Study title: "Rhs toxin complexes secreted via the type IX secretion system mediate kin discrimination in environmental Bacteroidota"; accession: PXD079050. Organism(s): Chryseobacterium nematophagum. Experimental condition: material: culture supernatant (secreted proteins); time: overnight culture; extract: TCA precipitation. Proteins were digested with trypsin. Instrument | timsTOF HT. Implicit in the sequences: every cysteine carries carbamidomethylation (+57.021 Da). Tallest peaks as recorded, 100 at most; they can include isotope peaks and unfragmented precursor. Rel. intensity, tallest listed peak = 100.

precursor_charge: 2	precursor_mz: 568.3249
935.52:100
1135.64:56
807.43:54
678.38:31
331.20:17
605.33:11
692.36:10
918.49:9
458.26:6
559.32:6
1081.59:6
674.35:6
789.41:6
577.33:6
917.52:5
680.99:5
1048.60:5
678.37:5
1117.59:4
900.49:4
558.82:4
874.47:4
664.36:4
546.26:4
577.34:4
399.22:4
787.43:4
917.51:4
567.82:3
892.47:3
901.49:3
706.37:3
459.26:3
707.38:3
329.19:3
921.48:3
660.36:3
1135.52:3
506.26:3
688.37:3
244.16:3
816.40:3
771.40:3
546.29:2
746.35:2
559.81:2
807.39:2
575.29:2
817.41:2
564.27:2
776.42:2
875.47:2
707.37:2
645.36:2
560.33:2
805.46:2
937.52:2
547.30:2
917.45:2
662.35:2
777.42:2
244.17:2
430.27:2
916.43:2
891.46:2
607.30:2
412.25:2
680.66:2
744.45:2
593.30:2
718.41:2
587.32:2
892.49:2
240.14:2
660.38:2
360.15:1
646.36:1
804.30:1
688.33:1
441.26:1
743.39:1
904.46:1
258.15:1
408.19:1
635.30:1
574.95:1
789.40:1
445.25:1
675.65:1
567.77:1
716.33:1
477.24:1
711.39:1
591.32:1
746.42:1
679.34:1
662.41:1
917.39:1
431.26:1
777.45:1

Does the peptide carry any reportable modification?
No modification to report.

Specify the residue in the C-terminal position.
The residue is lysine (K).

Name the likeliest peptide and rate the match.
* SIKETFVSPK (confidence 99%)

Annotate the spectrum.
int(KE-18) (240.14) | y2 (244.16) | int(KE) (258.15) | y3 (331.20) | y4-18 (412.25) | y4 (430.27) | b4 (458.26) | int(ETFV) (477.24) | int(KETF) (506.26) | b5 (559.32) | precursor-17(2+) (559.81) | b5+i (560.33) | y5 (577.33) | y6-18 (660.38) | y6 (678.38) | b6-18 (688.37) | b6 (706.37) | a7 (777.45) | b7-18 (787.43) | y7-18 (789.41) | b7 (805.46) | y7 (807.43) | b8-18 (874.47) | b8-18+i (875.47) | b8 (892.47) | y8-18 (917.51) | y8-17 (918.49) | y8 (935.52) | y9 (1048.60) | precursor (1135.64)

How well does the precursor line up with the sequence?
The calculated value is m/z 568.3215, and the resulting error is +6.0 ppm.